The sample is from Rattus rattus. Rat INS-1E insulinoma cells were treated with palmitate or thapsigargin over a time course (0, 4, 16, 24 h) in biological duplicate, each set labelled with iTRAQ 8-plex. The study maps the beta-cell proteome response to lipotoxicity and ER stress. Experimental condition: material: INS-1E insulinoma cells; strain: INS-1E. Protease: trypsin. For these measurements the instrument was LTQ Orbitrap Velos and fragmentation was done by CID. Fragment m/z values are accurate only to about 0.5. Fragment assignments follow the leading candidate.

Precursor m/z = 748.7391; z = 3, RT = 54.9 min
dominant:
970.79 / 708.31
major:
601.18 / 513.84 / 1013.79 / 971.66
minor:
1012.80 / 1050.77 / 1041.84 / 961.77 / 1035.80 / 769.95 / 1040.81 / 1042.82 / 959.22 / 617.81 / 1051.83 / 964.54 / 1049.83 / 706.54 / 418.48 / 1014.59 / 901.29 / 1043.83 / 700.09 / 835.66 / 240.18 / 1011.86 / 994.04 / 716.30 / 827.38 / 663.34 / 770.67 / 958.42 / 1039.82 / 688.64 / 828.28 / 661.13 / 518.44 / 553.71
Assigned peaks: 706.54 (y(3)); 835.66 (y(4)); 418.48 (y(4)++); 964.54 (y(5)); 518.44 (y(6)++); 513.84 (y(8)+++); 901.29 (y(10)++); 601.18 (y(10)+++); 994.04 (y(12)++); 663.34 (y(12)+++); 688.64 (y(3)-H2O); 240.18 (b(2)-H2O); 769.95 (b(11)++ or y(8)++); 1035.80 (y(6) or b(13)++)
Ranked matches:
1) (+42.01)-SQADFDK(+304.21)AAEEVK(+304.21)R 0.99
Modified residues: acetylation on the N-terminus, an iTRAQ 8-plex tag on K7 and an iTRAQ 8-plex tag on K13 | Formula: C83[13C]14H158N26[15N]2O32 | Calculated monoisotopic mass: 2243.2007 Da | Mass error: -2.3 ppm | Backbone bonds with an ion: 7 of 13 | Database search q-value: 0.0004 | Protein match: Acyl-CoA-binding protein (Dbi, P11030) | Neutral mass: 2243.195 Da | Order not fixed by the main ion series: S1-Q2, A3-D4, F5-D6, K7-A8, V12-R14